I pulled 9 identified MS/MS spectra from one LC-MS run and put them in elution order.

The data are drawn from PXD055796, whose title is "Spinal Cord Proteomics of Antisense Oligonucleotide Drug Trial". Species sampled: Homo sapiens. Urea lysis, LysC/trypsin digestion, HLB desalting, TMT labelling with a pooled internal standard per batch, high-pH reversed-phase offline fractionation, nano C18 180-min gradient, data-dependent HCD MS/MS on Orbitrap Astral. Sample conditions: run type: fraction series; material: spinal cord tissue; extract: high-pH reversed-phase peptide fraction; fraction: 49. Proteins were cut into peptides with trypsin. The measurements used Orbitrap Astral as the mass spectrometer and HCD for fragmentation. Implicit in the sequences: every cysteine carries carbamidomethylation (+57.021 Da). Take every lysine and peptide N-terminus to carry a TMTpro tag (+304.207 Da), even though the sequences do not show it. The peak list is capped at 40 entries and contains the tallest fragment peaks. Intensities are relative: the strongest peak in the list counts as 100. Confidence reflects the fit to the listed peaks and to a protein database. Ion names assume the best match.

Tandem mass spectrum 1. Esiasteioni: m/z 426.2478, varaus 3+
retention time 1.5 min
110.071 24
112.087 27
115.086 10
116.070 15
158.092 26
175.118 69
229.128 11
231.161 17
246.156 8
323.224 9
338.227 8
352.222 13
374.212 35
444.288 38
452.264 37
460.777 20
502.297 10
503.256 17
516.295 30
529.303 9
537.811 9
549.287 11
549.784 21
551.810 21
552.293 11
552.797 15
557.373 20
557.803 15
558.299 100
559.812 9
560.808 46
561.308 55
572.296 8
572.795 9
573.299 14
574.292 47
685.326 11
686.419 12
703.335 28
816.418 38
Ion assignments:
112.09 → immonium R-NH3
158.09 → y1-NH3
175.12 → y1
229.13 → y2-NH3
231.16 → b1^2+
246.16 → y2
352.22 → b3^2+
374.21 → y3
452.26 → b5^2+
503.26 → y4
516.30 → b6^2+
551.81 → b7^2+
557.37 → b2-NH3
574.29 → y5
685.33 → y6-H2O
686.42 → b3-NH3
703.34 → y6
816.42 → y7
Candidate: RLEAEQAR
Conf.: 0.99

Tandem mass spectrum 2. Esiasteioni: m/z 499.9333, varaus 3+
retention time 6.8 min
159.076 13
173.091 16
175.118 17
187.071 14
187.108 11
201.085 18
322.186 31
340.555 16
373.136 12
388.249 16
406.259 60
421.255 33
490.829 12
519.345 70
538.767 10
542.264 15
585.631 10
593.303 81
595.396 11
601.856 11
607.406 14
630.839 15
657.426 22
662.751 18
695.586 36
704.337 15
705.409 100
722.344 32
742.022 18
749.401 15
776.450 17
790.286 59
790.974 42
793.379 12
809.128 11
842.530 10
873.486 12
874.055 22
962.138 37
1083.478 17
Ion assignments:
159.08 → internal AD-CO
173.09 → internal AE-CO
175.12 → y1
187.07 → internal AD
201.09 → internal AE
322.19 → y2
373.14 → internal DAEG
406.26 → b1
421.26 → y3
519.35 → b2
593.30 → y5
704.34 → y6-H2O
705.41 → b4
722.34 → y6
776.45 → b5
793.38 → y7
Candidate: TLADAEGDVFR
Conf.: 0.99

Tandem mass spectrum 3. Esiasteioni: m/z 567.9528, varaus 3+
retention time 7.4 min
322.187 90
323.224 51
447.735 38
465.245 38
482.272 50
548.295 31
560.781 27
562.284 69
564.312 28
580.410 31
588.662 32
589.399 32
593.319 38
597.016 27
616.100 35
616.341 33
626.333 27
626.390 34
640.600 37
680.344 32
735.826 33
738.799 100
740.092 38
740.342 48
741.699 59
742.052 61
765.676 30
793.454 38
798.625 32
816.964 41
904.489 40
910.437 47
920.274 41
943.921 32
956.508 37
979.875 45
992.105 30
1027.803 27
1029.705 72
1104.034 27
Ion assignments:
322.19 → y2
465.25 → b1
562.28 → precursor-NH3^3+
564.31 → y4
680.34 → b3
Candidate: CQSLTEDLEFR
Conf.: 0.90

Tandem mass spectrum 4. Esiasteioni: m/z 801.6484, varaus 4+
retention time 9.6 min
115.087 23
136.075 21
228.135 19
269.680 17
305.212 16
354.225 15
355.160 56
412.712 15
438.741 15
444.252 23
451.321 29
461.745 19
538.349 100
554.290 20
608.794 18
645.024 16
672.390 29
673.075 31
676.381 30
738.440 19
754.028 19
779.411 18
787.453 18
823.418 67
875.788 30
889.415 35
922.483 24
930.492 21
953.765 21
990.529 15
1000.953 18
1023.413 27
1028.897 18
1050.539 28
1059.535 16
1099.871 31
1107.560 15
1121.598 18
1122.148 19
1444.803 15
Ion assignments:
136.08 → immonium Y
269.68 → y2^2+
305.21 → cleaved tag
355.16 → internal PQE
451.32 → y1
538.35 → y2
676.38 → b3
823.42 → b4
922.48 → b5
930.49 → y6
1050.54 → b6
1059.54 → y7
1107.56 → b7
Candidate: EEIM(+15.99)VQGMPQEPVNIEEGDGYSK
Conf.: 0.90

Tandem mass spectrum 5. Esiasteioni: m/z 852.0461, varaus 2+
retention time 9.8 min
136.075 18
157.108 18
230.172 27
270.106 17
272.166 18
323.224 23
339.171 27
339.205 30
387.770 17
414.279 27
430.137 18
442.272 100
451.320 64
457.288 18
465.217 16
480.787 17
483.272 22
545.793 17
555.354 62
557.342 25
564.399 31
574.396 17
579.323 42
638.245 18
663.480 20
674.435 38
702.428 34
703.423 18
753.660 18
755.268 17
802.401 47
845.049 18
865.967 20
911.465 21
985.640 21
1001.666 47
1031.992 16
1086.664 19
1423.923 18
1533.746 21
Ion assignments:
414.28 → a1
442.27 → b1
451.32 → y1
555.35 → b2
564.40 → y2
663.48 → y3
674.44 → a3
702.43 → b3
1001.67 → y6
Candidate: HLFPIQVIK
Conf.: 0.99

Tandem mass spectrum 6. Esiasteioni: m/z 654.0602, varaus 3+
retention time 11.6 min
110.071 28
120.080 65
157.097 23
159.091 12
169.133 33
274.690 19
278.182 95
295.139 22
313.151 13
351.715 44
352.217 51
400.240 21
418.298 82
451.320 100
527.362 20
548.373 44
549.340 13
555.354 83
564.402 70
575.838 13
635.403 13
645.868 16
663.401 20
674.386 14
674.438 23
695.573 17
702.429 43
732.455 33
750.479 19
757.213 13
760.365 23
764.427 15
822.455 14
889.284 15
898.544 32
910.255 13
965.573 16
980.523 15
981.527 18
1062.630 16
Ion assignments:
110.07 → immonium H
120.08 → immonium F
159.09 → immonium W
278.18 → b2^2+
295.14 → internal PSQ-H2O
313.15 → internal PSQ
351.72 → b3^2+
400.24 → b4^2+
418.30 → b1
451.32 → y1
527.36 → a2
555.35 → b2
564.40 → y2
674.44 → a3
702.43 → b3
750.48 → y3
898.54 → b5
965.57 → y5
1062.63 → y6
Candidate: IHFPVPSQWIK
Conf.: 0.99

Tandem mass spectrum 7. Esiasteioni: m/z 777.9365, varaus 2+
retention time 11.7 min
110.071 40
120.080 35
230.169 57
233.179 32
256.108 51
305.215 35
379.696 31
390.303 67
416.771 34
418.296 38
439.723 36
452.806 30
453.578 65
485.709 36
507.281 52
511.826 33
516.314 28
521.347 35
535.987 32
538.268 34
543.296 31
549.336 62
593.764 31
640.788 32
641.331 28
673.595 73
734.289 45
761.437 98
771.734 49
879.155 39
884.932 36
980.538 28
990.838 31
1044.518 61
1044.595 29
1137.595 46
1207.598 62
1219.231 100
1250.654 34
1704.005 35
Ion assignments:
120.08 → immonium F
305.22 → cleaved tag
390.30 → a1
418.30 → b1
521.35 → a2
549.34 → b2
1137.60 → y6
Candidate: IMTFCFK
Conf.: 0.85
Not ruled out: other (0.15)

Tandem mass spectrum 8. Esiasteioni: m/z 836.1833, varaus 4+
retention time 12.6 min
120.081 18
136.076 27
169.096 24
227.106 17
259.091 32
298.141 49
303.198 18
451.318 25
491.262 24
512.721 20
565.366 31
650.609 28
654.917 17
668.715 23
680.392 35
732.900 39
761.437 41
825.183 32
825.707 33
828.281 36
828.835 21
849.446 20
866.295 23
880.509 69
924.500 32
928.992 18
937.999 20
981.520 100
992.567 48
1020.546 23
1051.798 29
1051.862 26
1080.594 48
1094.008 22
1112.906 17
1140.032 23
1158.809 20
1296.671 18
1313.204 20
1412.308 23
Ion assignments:
136.08 → immonium Y
169.10 → internal PA
259.09 → internal EE
298.14 → internal EPA
451.32 → y1
565.37 → y2
680.39 → y3
732.90 → y11^2+
761.44 → b4
880.51 → y5
924.50 → b5
928.99 → y15-H2O^2+
938.00 → y15^2+
981.52 → b6
1080.59 → b7
Candidate: LIDDYGVEEEPAELPEGTSLTVDNK
Conf.: 0.90

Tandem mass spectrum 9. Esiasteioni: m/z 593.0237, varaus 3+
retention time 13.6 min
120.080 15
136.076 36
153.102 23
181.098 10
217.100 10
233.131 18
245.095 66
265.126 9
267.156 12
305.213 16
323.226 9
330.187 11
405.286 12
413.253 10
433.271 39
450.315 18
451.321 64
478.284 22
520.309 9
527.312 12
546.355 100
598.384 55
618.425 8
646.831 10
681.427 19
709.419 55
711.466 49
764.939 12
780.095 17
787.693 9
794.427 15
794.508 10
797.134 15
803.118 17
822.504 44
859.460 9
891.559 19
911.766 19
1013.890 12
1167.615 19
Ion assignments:
120.08 → immonium F
136.08 → immonium Y
217.10 → internal PM(+15.99)-CO
245.10 → internal PM(+15.99)
305.21 → cleaved tag
433.27 → b1
451.32 → y1
478.28 → y5^2+
546.36 → b2
598.38 → y2
681.43 → a3
709.42 → b3
711.47 → y3
794.51 → a4
822.50 → b4
891.56 → y5-CH4SO
Candidate: QLYLPM(+15.99)LFK
Conf.: 0.99